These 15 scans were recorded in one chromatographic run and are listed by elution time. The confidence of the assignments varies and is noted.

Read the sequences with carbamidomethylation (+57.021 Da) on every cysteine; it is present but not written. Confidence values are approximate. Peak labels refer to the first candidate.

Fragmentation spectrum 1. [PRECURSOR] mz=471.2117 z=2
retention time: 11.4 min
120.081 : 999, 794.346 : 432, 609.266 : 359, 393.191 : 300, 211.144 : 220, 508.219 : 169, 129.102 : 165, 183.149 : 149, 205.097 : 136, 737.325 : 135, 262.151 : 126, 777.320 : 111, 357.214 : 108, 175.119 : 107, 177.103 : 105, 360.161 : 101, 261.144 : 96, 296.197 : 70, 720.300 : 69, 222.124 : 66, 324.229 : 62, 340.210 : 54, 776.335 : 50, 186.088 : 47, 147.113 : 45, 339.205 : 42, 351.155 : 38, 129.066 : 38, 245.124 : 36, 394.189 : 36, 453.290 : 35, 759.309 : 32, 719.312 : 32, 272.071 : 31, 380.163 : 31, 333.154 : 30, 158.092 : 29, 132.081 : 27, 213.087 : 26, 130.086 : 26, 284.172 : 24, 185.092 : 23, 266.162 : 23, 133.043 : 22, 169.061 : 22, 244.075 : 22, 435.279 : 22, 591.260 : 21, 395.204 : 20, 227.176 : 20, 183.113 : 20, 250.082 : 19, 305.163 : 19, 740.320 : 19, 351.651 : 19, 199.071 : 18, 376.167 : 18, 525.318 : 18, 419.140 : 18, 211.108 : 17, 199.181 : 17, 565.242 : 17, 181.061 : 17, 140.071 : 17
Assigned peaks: 175.119 y1, 262.151 y2, 393.191 y3, 508.219 y4, 609.266 y5, 737.325 y6, 794.346 y7, 205.097 b2, 333.154 b3, 158.092 y1-NH3, 245.124 y2-NH3, 376.167 y3-NH3, 591.260 y5-H2O, 719.312 y6-H2O, 720.300 y6-NH3, 360.161 y6-H2O++, 776.335 y7-H2O, 777.320 y7-NH3, 177.103 a2, 305.163 a3, 186.088 internal GQ, 120.081 immonium F
Best candidate: FGQTDMSR
P(correct): 99%
Backbone bonds with an ion: 7 of 7
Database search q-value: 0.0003

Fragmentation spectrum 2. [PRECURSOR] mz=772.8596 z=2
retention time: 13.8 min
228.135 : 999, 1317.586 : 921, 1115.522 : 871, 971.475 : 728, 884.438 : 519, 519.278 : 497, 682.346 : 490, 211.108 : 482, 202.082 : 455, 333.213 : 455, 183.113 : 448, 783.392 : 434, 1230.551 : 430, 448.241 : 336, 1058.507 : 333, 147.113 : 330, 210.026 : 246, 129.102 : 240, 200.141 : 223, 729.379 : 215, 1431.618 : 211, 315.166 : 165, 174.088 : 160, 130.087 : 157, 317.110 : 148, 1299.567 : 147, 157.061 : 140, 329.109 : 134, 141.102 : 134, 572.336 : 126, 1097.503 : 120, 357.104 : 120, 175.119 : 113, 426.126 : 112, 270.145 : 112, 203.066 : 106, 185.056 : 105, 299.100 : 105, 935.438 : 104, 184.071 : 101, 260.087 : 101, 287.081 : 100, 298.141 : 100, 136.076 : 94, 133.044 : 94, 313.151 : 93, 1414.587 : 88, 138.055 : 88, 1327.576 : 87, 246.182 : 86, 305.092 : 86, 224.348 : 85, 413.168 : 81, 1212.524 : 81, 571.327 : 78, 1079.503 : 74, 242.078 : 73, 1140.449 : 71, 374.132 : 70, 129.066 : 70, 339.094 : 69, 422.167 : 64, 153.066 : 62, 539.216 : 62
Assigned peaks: none
Best candidate: no reliable match

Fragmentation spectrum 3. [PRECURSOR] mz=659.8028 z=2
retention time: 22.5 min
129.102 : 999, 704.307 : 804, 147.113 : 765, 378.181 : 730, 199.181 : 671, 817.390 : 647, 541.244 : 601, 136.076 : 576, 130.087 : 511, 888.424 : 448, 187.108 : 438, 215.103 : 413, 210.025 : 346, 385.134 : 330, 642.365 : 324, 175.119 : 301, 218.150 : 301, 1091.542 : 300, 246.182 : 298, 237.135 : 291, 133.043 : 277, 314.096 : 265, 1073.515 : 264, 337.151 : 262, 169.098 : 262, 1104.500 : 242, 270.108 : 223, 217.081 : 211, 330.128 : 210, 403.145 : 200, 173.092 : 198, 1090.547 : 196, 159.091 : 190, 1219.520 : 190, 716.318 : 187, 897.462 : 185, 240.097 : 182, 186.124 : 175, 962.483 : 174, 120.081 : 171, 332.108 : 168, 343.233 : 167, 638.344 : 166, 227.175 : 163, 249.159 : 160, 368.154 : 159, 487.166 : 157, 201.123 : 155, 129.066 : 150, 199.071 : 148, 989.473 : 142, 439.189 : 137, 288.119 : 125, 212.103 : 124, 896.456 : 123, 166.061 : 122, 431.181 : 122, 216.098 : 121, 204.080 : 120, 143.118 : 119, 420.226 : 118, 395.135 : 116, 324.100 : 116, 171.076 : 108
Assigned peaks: 147.113 y1, 218.150 y2, 378.181 y3, 541.244 y4, 704.307 y5, 817.390 y6, 888.424 y7, 989.473 y8, 1104.500 y9, 215.103 b2, 330.128 b3, 431.181 b4, 129.102 y1-H2O, 130.087 y1-NH3, 201.123 y2-NH3, 187.108 a2, 173.092 internal TA, 199.071 internal DT-H2O, 217.081 internal DT, 270.108 internal DTA-H2O, 288.119 internal DTA, 324.100 internal YC, 487.166 internal YYC, 133.043 immonium C(cam), 136.076 immonium Y
Best candidate: AE[Methyl]DTALYYCAK
P(correct): 90%
Backbone bonds with an ion: 9 of 10
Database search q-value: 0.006

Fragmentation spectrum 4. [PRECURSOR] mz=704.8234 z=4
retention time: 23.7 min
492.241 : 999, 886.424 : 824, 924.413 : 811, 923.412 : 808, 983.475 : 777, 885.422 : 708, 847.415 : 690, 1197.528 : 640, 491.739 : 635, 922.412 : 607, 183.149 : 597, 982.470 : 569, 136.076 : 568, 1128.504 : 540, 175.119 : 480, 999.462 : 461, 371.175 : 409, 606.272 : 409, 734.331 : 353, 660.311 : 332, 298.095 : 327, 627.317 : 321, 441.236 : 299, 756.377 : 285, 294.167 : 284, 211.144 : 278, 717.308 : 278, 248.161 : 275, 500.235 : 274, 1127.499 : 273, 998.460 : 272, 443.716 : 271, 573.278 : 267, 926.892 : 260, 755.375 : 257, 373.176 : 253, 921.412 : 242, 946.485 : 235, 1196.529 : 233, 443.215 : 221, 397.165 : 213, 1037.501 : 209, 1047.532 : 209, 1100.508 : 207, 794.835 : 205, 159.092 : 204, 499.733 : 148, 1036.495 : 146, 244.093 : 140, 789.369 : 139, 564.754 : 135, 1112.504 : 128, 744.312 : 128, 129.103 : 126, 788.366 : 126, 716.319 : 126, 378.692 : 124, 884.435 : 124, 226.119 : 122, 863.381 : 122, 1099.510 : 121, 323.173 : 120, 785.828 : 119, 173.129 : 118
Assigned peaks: 248.161 y2, 606.272 y5, 734.331 y6, 847.415 y7, 946.485 y8, 1047.532 y9, 298.095 b2, 397.165 b3, 863.381 b7, 1128.504 b10, 564.754 b10++, 129.103 y1-H2O, 716.319 y6-H2O, 717.308 y6-NH3, 744.312 b13-H2O++, 794.835 b14-H2O++, 926.892 b16-H2O++, 1100.508 a10, 136.076 immonium Y
Best candidate: CHVTDHIHAGM[Oxidation]ETTYTVLQNEDTK
P(correct): 90%
Backbone bonds with an ion: 10 of 23
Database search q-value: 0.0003

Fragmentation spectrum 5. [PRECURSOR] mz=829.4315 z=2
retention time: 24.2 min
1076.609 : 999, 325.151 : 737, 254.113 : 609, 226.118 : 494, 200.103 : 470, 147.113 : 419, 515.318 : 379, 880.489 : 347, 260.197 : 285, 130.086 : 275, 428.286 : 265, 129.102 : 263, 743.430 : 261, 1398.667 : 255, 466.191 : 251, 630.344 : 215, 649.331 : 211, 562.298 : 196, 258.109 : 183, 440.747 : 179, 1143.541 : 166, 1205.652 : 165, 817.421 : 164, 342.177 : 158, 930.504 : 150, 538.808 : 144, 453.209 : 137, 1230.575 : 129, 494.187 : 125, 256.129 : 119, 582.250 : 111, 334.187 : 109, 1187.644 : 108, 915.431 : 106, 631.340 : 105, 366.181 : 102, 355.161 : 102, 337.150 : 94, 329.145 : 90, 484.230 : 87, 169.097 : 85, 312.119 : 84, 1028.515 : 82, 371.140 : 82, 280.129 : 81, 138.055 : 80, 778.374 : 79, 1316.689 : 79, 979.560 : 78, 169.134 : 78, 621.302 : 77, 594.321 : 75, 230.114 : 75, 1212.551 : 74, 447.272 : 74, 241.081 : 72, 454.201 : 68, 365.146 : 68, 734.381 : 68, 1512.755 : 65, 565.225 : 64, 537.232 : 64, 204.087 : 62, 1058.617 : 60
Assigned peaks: 147.113 y1, 260.197 y2, 428.286 y4, 515.318 y5, 630.344 y6, 743.430 y7, 880.489 y8, 440.747 y8++, 979.560 y9, 1076.609 y10, 538.808 y10++, 1205.652 y11, 254.113 b3, 325.151 b4, 453.209 b5, 582.250 b6, 778.374 b8, 915.431 b9, 1028.515 b10, 1143.541 b11, 1230.575 b12, 1398.667 b14, 129.102 y1-H2O, 130.086 y1-NH3, 1187.644 y11-H2O, 594.321 y11-H2O++, 1316.689 y12-NH3, 565.225 b6-NH3, 226.118 a3, 169.097 internal PA, 200.103 internal AQ, 230.114 internal QE-CO, 256.129 internal SPA, 258.109 internal QE, 329.145 internal AQE, 334.187 internal PVH, 337.150 internal QEP-H2O, 355.161 internal QEP, 447.272 internal PVHL, 562.298 internal PVHLD, 649.331 internal PVHLDS
Best candidate: N[Ammonia-loss]GVAQEPVHLDSPAIK
P(correct): 70%

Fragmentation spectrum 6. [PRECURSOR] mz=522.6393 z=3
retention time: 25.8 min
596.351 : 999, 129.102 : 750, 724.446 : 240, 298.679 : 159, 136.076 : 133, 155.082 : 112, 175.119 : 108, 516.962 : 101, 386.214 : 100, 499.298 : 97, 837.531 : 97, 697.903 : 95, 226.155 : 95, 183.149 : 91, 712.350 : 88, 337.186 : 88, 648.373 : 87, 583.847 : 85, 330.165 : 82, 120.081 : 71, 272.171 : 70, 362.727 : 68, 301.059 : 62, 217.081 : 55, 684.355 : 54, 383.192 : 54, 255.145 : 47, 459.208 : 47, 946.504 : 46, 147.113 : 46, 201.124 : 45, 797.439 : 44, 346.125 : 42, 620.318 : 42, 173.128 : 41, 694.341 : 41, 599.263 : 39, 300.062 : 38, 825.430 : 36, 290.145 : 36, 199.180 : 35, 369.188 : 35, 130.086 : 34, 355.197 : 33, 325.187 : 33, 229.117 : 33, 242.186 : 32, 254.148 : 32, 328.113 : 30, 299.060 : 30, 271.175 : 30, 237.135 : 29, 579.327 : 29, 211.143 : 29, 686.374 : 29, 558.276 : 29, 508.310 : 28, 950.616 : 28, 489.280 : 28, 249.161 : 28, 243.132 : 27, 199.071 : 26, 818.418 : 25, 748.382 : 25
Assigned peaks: 175.119 y1, 272.171 y2, 386.214 y3, 499.298 y4, 596.351 y5, 298.679 y5++, 724.446 y6, 362.727 y6++, 837.531 y7, 950.616 y8, 583.847 y10++, 648.373 y11++, 697.903 y12++, 271.175 b2, 255.145 y2-NH3, 369.188 y3-NH3, 579.327 y5-NH3, 254.148 b2-NH3, 383.192 b3-NH3, 599.263 b5-NH3, 712.350 b6-NH3, 825.430 b7-NH3, 516.962 parent-NH3+++, 183.149 internal PI-CO, 199.071 internal ES-H2O, 201.124 internal VE-CO, 211.143 internal PI, 217.081 internal ES, 226.155 internal KP, 229.117 internal VE, 242.186 internal IK, 243.132 internal EL, 325.187 internal PIN, 328.113 internal ESE-H2O, 330.165 internal SEL, 346.125 internal ESE, 459.208 internal ESEL
Best candidate: [Carbamyl]-KVESELIKPINPR
P(correct): 90%
Backbone bonds with an ion: 11 of 12
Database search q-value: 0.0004

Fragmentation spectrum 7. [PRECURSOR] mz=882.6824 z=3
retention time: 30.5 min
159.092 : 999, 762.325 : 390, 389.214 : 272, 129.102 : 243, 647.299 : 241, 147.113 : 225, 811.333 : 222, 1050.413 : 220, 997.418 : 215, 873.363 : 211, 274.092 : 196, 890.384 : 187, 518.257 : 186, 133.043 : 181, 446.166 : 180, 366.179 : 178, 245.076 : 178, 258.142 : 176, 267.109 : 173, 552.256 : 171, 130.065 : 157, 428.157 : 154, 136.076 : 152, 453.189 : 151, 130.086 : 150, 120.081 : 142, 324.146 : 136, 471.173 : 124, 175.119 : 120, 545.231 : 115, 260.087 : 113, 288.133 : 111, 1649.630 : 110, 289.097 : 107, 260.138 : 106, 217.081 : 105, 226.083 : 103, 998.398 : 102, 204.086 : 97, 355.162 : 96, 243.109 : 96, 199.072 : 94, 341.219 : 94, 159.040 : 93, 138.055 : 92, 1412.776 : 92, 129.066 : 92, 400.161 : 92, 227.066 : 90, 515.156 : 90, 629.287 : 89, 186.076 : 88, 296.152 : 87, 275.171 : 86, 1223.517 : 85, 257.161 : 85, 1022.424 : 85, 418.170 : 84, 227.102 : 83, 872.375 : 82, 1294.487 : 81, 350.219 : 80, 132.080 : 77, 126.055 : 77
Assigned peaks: 147.113 y1, 275.171 y2, 389.214 y3, 518.257 y4, 647.299 y5, 762.325 y6, 890.384 y7, 1050.413 y8, 1294.487 y10, 1649.630 y13, 159.040 b1, 260.087 b2, 446.166 b3, 545.231 b4, 811.333 b6, 997.418 b7, 1223.517 b9, 129.102 y1-H2O, 130.086 y1-NH3, 257.161 y2-H2O, 258.142 y2-NH3, 629.287 y5-H2O, 872.375 y7-H2O, 873.363 y7-NH3, 428.157 b3-H2O, 418.170 a3, 217.081 internal ED-CO, 227.066 internal ED-H2O, 227.102 internal PE, 243.109 internal NQ, 245.076 internal ED, 260.138 internal TW-CO, 267.109 internal EH, 288.133 internal TW, 289.097 internal CQ, 296.152 internal HW-CO, 324.146 internal HW, 366.179 internal VEH, 453.189 internal EHW, 471.173 internal PEED, 552.256 internal WVEH, 133.043 immonium C(cam), 159.092 immonium W
Best candidate: [Carbamyl]-DTWVEHWPEEDECQDEENQK
P(correct): 85%
Backbone bonds with an ion: 16 of 19
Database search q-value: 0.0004

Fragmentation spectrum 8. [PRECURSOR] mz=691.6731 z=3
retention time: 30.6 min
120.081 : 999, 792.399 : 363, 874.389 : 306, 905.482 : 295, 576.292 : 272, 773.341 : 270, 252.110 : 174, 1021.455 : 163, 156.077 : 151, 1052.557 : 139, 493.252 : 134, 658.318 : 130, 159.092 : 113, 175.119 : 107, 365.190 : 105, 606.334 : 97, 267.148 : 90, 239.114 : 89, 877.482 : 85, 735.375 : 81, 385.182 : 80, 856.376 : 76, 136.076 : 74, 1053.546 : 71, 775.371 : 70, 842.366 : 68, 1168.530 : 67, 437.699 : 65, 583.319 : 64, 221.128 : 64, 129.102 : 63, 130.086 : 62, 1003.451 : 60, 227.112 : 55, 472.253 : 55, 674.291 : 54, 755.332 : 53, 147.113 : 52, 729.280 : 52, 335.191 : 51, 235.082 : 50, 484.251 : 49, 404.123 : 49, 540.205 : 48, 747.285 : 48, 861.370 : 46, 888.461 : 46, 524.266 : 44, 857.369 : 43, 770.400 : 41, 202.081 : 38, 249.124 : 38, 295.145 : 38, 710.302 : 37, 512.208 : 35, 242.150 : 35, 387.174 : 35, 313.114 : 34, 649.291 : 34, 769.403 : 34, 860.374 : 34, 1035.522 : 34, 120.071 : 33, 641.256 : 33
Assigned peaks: 147.113 y1, 335.191 y3, 472.253 y4, 658.318 y6, 773.341 y7, 387.174 y7++, 874.389 y8, 437.699 y8++, 1021.455 y9, 1168.530 y10, 252.110 b2, 365.190 b3, 493.252 b4, 606.334 b5, 735.375 b6, 792.399 b7, 905.482 b8, 1052.557 b9, 129.102 y1-H2O, 130.086 y1-NH3, 159.092 y3-H2O++, 755.332 y7-H2O, 856.376 y8-H2O, 857.369 y8-NH3, 1003.451 y9-H2O, 235.082 b2-NH3, 775.371 b7-NH3, 888.461 b8-NH3, 1035.522 b9-NH3, 877.482 a8, 221.128 internal FT-CO, 239.114 internal HT, 242.150 internal LQ, 249.124 internal FT, 267.148 internal FF-CO, 295.145 internal FF, 120.081 immonium F
Best candidate: NHLQLEGLFFTN[Deamidated]GEHTSK
P(correct): 99%
Backbone bonds with an ion: 14 of 17
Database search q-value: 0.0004

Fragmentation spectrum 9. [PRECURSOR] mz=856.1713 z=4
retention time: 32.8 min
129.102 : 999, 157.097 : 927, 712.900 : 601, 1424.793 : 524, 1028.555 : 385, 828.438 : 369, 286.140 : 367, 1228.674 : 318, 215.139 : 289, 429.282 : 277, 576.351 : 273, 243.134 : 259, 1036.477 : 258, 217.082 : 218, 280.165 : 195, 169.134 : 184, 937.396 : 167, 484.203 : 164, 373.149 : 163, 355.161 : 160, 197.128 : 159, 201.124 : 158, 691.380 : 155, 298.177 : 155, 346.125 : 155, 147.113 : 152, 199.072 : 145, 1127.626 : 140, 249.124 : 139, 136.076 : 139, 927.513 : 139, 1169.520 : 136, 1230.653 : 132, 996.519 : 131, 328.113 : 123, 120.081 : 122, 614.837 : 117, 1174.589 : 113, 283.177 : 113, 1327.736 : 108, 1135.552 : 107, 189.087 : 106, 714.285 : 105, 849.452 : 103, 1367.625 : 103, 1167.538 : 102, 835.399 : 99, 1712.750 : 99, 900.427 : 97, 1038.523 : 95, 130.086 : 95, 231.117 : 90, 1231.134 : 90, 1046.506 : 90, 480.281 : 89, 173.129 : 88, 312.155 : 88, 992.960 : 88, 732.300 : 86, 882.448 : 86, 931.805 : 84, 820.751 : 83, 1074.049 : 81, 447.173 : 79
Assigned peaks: 147.113 y1, 429.282 y4, 576.351 y5, 691.380 y6, 828.438 y7, 927.513 y8, 1028.555 y9, 1127.626 y10, 1228.674 y11, 614.837 y11++, 1327.736 y12, 1424.793 y13, 712.900 y13++, 1074.049 y20++, 820.751 y23+++, 157.097 b1, 286.140 b2, 732.300 b6, 130.086 y1-NH3, 280.165 y5-NH3++, 996.519 y19-H2O++, 355.161 b3-H2O, 484.203 b4-H2O, 129.102 a1, 169.134 internal VP-CO, 173.129 internal VT-CO, 189.087 internal ES-CO, 197.128 internal VP, 199.072 internal ES-H2O, 201.124 internal VT, 215.139 internal LE-CO, 217.082 internal ES, 231.117 internal MV, 243.134 internal LE, 283.177 internal PGK, 298.177 internal PVT, 312.155 internal DVP, 328.113 internal ESE-H2O, 346.125 internal ESE, 447.173 internal SEET, 120.081 immonium F
Best candidate: [Carbamyl]-LESEETMVLEAHDAQGDVPVTVTVHDFPGKK
P(correct): 85%
Backbone bonds with an ion: 16 of 30
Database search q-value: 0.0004

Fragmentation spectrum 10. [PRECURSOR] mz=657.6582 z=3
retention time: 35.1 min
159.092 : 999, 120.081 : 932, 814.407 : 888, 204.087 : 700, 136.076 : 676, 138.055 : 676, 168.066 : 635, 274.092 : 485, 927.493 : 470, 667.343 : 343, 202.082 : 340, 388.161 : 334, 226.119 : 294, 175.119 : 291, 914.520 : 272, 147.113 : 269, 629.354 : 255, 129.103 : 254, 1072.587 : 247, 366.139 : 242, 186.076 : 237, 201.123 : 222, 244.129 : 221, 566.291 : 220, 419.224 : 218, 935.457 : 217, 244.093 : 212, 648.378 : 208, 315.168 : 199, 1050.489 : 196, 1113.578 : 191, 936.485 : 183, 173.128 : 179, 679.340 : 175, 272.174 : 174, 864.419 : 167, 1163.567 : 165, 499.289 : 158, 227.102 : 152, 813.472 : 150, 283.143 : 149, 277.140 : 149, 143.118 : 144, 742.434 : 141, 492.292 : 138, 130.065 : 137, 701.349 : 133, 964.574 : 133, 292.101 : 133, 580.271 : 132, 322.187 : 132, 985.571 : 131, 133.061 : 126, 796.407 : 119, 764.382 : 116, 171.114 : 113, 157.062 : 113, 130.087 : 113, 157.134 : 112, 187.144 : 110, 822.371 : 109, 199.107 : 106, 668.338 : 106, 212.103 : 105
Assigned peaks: 175.119 y1, 322.187 y2, 226.119 y3++, 580.271 y4, 679.340 y5, 935.457 y7, 1050.489 y8, 1163.567 y9, 764.382 y13++, 864.419 y15++, 244.129 b2, 315.168 b3, 120.081 immonium F
Best candidate: [Carbamyl]-SLAELGGHLDQQVEEFR
P(correct): 80%

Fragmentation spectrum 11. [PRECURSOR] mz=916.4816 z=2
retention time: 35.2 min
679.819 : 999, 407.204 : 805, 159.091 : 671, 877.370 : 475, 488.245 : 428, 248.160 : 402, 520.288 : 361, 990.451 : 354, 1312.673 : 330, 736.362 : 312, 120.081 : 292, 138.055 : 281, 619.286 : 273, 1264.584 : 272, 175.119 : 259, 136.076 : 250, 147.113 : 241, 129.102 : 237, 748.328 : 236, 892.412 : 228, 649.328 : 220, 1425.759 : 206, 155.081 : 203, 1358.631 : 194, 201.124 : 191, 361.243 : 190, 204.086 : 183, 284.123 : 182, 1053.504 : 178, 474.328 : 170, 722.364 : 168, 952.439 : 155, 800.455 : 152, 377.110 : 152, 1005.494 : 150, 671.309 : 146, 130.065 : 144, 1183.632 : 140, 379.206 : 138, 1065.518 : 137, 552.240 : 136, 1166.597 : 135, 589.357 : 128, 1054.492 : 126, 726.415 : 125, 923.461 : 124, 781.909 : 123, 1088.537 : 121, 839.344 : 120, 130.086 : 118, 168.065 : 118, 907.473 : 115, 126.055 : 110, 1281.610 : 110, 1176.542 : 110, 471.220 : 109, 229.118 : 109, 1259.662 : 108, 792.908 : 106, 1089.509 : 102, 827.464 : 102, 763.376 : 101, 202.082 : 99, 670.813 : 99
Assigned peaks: 147.113 y1, 248.160 y2, 361.243 y3, 474.328 y4, 589.357 y5, 726.415 y6, 827.464 y7, 1183.632 y10, 1312.673 y11, 1425.759 y12, 781.909 y13++, 407.204 b3, 520.288 b4, 649.328 b5, 763.376 b6, 892.412 b7, 1005.494 b8, 1358.631 b11, 679.819 b11++, 736.362 b12++, 792.908 b13++, 129.102 y1-H2O, 130.086 y1-NH3, 1166.597 y10-NH3, 1088.537 b9-H2O, 670.813 b11-H2O++, 671.309 b11-NH3++, 379.206 a3, 907.473 parent-H2O++, 201.124 internal DI-CO, 229.118 internal DI
Best candidate: [Formyl]-LQHLENELTHDIITK
P(correct): 80%

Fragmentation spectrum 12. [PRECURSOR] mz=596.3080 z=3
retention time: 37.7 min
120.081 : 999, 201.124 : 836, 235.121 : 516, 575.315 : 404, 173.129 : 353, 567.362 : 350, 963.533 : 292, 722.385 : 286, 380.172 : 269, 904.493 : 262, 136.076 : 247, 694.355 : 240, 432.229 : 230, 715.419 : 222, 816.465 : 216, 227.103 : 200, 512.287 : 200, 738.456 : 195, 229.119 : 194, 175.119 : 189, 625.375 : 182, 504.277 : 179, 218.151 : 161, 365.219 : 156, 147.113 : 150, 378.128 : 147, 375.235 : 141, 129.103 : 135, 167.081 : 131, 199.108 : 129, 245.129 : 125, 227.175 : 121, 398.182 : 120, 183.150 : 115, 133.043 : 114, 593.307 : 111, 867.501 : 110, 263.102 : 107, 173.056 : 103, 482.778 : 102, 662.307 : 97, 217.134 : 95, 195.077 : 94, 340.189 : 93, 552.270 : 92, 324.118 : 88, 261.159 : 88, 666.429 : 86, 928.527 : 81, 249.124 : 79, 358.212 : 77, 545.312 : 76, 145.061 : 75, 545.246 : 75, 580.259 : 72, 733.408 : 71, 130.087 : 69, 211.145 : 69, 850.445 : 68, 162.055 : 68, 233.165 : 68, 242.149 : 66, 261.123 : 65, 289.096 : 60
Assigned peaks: 175.119 y1, 375.235 y3, 593.307 y5, 694.355 y6, 904.493 y8, 850.445 y15++, 201.124 b2, 358.212 y3-NH3, 245.129 y4-NH3++, 173.129 a2, 120.081 immonium F, 136.076 immonium Y
Best candidate: SLDYGFVTPLTSMSIR
P(correct): 80%

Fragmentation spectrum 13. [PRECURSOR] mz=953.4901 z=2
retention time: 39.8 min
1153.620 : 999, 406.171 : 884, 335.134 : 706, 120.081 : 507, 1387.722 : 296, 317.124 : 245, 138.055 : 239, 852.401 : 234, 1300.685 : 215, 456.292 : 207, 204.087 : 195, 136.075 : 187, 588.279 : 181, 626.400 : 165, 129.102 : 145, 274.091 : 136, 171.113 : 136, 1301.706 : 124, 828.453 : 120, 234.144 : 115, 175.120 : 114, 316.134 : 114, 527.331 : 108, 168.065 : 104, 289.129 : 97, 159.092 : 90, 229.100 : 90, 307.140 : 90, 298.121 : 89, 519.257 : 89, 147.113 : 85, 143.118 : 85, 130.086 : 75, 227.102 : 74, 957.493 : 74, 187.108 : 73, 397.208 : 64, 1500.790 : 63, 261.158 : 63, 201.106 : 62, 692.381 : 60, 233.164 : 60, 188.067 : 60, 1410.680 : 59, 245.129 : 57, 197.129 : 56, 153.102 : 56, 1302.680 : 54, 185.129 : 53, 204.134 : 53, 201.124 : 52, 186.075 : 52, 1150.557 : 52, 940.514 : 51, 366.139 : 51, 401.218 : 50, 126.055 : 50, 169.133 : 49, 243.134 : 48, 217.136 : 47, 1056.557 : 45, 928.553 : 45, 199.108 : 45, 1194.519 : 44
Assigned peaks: 175.120 y1, 456.292 y4, 527.331 y5, 626.400 y6, 828.453 y8, 957.493 y9, 1056.557 y10, 1153.620 y11, 1300.685 y12, 1387.722 y13, 1500.790 y14, 188.067 b2, 335.134 b3, 406.171 b4, 519.257 b5, 317.124 b3-H2O, 588.279 b6-H2O, 307.140 a3, 143.118 internal VA-CO, 169.133 internal PV-CO, 171.113 internal VA, 185.129 internal AL, 197.129 internal PV, 201.124 internal LS, 217.136 internal FP-CO, 245.129 internal FP, 120.081 immonium F
Best candidate: [Carbamyl]-GSFALSFPVESDVAPIAR
P(correct): 90%
Backbone bonds with an ion: 13 of 17
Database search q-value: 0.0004

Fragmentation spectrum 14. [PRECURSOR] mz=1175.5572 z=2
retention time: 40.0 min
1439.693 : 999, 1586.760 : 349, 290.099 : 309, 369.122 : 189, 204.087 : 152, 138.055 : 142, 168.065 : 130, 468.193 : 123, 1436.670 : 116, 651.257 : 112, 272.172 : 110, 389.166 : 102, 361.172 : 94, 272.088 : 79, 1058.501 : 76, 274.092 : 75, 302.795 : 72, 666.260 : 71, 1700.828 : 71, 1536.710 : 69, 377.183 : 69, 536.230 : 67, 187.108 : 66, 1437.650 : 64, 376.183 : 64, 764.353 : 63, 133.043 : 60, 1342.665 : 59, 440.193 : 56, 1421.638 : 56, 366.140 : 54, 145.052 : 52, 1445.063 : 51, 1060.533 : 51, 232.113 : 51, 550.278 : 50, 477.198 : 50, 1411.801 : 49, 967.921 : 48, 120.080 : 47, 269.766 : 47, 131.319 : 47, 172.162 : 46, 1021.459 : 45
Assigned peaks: 272.172 y2, 550.278 y4, 1342.665 y11, 1439.693 y12, 1586.760 y13, 290.099 b3, 389.166 b4, 536.230 b5, 651.257 b6, 764.353 b7, 272.088 b3-H2O, 361.172 a4, 376.183 internal FDI, 477.198 internal DVFD, 120.080 immonium F
Best candidate: SSDVFDIFPGTYQTLEMFPR
P(correct): 90%
Backbone bonds with an ion: 9 of 19
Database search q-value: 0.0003

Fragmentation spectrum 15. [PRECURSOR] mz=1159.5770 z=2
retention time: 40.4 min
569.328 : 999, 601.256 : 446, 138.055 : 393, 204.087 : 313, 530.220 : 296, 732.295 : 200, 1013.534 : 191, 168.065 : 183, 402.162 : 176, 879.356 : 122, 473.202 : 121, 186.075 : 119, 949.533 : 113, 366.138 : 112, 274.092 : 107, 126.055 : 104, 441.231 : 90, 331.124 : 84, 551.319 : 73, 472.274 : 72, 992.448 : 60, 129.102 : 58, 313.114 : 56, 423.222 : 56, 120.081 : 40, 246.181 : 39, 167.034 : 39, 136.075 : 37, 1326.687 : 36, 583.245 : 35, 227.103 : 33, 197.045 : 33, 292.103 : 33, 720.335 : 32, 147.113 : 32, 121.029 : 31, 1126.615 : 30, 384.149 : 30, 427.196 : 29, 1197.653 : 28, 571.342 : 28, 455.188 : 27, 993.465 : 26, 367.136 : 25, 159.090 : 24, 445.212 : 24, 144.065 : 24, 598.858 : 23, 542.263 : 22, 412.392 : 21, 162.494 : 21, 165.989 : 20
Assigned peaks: 147.113 y1, 246.181 y2, 472.274 y4, 569.328 y5, 1013.534 y9, 1126.615 y10, 1197.653 y11, 1326.687 y12, 331.124 b3, 402.162 b4, 473.202 b5, 530.220 b6, 601.256 b7, 732.295 b8, 879.356 b9, 992.448 b10, 129.102 y1-H2O, 551.319 y5-H2O, 949.533 y9-CH4SO, 313.114 b3-H2O, 384.149 b4-H2O, 455.188 b5-H2O, 583.245 b7-H2O, 227.103 internal PE, 423.222 internal PPEV, 445.212 internal IPM[Oxidation]S, 542.263 internal PM[Oxidation]SIP, 120.081 immonium F
Best candidate: [Carbamyl]-GTEAAGAMFLEAIPM[Oxidation]SIPPEVK
P(correct): 85%
Backbone bonds with an ion: 15 of 21
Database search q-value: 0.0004

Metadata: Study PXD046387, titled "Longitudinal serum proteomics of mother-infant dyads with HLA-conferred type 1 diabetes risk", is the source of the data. The sample was prepared from Homo sapiens. The enzyme used for digestion was trypsin. Instrument: Q Exactive HF; fragmentation: HCD.